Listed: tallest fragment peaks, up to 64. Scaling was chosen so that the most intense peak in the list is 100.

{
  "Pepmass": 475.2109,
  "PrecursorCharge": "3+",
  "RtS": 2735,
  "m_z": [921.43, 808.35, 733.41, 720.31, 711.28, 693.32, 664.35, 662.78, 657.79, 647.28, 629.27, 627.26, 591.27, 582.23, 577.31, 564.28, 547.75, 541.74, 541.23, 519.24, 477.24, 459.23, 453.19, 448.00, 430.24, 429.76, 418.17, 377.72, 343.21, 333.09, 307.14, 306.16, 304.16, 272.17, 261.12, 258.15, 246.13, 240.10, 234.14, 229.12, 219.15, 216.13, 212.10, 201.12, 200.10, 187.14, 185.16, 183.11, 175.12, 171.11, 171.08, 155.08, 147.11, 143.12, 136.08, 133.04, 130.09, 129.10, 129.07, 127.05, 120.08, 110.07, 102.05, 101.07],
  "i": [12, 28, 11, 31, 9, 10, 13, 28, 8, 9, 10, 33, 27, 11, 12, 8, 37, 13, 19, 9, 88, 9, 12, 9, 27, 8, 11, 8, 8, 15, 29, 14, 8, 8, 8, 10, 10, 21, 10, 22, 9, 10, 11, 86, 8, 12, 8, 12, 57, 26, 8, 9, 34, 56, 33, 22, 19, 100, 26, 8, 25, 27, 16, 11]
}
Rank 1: VAGDC[Carbamidomethyl]LDEKQ[Deamidated]C[Carbamidomethyl]K
Chance of being right: 99%
Alternative assignments: -
Mods: carbamidomethylation on C5, deamidation on Q10 and carbamidomethylation on C11; Theoretical neutral mass: 1422.6119 Da; Bonds covered: 9 of 11; From protein: Leucine-rich repeat-containing protein 59 (LRRC59, Q96AG4); Observed mass: 1422.611 Da; Order taken from the database: G3-D4, K9-Q10
Identified fragments: 102.05 = Imm-E, 129.10 = y1-H2O, 130.09 = y1-NH3, 133.04 = Imm-C(cam), 143.12 = a2, 147.11 = y1, 171.11 = b2, 307.14 = y2, 333.09 = int GDC[Carbamidomethyl], 418.17 = y3-H2O, 541.23 = y8²⁺, 564.28 = y4, 627.26 = y10²⁺, 662.78 = y11²⁺, 693.32 = y5, 808.35 = y6, 921.43 = y7

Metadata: Sample source (organism): Homo sapiens. Conditions of this sample: strain: primary erythroid progenitor (CFU-E) cells; material: whole cell lysate; clinical group: healthy donor; treatment: unstimulated, growth factor deprived; method: label-free LC-MS/MS, Q Exactive. Cleavage enzyme: trypsin. Ion dissociation was performed by HCD.